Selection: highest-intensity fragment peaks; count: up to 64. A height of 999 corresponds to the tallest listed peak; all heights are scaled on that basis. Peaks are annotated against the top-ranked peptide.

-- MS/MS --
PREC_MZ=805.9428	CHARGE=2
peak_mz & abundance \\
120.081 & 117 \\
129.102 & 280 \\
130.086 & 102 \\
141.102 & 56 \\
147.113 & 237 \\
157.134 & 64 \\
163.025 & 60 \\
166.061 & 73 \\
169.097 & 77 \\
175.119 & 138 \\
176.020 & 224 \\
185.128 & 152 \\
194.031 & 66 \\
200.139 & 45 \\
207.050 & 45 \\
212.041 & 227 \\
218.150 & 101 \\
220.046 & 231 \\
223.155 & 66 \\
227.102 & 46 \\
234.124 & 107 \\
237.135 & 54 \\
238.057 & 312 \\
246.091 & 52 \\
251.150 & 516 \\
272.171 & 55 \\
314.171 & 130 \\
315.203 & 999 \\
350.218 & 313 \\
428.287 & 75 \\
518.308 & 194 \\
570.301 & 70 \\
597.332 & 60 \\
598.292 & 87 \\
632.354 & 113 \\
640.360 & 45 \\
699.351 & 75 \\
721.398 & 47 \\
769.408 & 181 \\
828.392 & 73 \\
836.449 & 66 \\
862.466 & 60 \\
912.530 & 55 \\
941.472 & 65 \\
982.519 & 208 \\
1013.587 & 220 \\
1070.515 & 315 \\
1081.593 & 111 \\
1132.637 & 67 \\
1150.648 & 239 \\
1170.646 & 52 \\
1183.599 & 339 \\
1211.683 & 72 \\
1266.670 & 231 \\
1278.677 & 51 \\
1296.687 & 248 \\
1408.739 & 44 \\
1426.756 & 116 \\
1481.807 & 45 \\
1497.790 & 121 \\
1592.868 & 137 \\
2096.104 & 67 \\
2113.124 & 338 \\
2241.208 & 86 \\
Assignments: y1 +K 147.11; y2 +A 218.15; y3 +P 315.20; y4 +L 428.29; y9 1013.59; y10 +H 1150.65; y12 +EF 1426.76; y13 +A 1497.79; b2 +LA 185.13; b3 +E 314.17; b6 +FHT 699.35; b7 +E 828.39; b8 +L 941.47; b9 +E 1070.52; b10 +L 1183.60; b11 +L 1296.69; y1-H2O 129.10; y1-NH3 130.09; y2-H2O 200.14; y10-H2O 1132.64; y11-H2O^2 640.36; y12-H2O 1408.74; b11-H2O 1278.68; a2 157.13; int. PA-CO 141.10; int. PA 169.10; immonium F 120.08
Assignment: LAEFHTELELLPAK
Probability: 99%
Modified residues: none; Chemical formula: C75H119N17O22; Precursor error: -0.3 ppm; Share of listed intensity explained: 48%; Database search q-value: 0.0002; Species: Nematostella vectensis; Order not shown by the fragments: none

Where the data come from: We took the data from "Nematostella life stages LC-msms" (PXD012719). The sample analysed here came from Nematostella vectensis. Protein digestion was performed with trypsin. MS/MS acquired on Q Exactive. Processing: isotope clusters collapsed and converted to charge 1; other peaks left as measured.